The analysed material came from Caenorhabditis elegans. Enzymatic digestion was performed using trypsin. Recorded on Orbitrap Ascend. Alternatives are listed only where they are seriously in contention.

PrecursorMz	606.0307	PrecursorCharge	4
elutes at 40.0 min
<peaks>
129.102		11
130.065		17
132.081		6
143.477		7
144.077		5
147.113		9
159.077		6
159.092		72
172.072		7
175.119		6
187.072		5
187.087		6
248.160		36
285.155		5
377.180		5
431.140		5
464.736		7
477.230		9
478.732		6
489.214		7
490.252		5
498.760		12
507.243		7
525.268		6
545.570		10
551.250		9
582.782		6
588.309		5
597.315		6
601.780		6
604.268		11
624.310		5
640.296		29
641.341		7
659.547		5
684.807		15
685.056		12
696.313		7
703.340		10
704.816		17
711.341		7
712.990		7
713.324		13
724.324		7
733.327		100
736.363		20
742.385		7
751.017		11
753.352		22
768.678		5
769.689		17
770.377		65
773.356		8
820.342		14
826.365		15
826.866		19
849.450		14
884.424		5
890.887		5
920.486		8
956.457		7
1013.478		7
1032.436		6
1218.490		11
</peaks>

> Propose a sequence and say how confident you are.
NGIRAEEWGEDDEAIMKNDTK
Assignment confidence: 99%
Other candidates: none in contention

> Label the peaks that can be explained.
129.102,y1-18
144.077,a2
147.113,y1
159.077,int(GE-28)
159.092,imm(W)
172.072,b2
187.072,int(GE)
248.160,y2
285.155,b3
377.180,b7-17^2
431.140,int(DDEA)
477.230,y4
478.732,b8^2
489.214,int(MKND)
507.243,b9^2
525.268,y9^2
551.250,y14^3
582.782,y10^2
624.310,b6-17
640.296,y11^2
641.341,b6
704.816,y12^2
712.990,y18^3
713.324,y18^3 M+1
724.324,y13-18^2
733.327,y13^2
736.363,y6
742.385,a7
753.352,b7-17
769.689,y20^3
770.377,b7
826.365,y14^2
826.866,y14^2 M+1
849.450,y7
890.887,y15^2
920.486,y8
956.457,b8
1013.478,b9

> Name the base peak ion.
Peak at m/z 733.327, assigned y13^2: the last 13 residues (GEDDEAIMKNDTK), charge 2+.

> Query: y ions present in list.
y1, y2, y4, y6, y7, y8, y9, y10, y11, y12, y13, y14, y15, y18 and y20.

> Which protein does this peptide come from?
Condensin complex subunit dpy-26 (dpy-26, G5EGE9), residues 501 to 521.

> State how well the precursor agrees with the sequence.
The mass error is +0.9 ppm, as the calculated m/z is 606.0301.